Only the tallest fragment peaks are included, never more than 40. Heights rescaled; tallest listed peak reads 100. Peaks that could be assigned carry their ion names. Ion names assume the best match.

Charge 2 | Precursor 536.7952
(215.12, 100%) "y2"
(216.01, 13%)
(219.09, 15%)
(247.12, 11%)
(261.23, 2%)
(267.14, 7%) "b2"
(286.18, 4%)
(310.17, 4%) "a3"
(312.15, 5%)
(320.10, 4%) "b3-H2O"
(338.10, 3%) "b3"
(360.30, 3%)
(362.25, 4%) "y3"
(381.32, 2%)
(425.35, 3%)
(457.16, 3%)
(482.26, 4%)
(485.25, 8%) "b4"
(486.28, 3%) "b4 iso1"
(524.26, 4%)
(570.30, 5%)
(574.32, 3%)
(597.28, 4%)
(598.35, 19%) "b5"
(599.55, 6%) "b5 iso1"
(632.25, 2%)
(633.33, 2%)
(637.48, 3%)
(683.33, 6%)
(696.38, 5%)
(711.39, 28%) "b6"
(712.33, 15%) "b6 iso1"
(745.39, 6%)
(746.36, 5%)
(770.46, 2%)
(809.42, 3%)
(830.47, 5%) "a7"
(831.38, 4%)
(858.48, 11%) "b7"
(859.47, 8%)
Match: HEAFLLFPV, 99%
Modifications: none; Molecular formula: C54H77N11O12; Theoretical neutral mass: 1071.5753 Da; Precursor mass error: +0.5 ppm; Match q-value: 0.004; Termini: one end was not made by the enzyme; Residues the ladder does not order: H1-E2, P8-V9

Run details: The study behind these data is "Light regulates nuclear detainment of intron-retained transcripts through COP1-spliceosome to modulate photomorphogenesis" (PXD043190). Species of origin: Arabidopsis thaliana. Proteins were cut into peptides with trypsin. Acquired on Orbitrap Fusion with HCD. Fragment masses are of low resolution, good to about 0.5 m/z.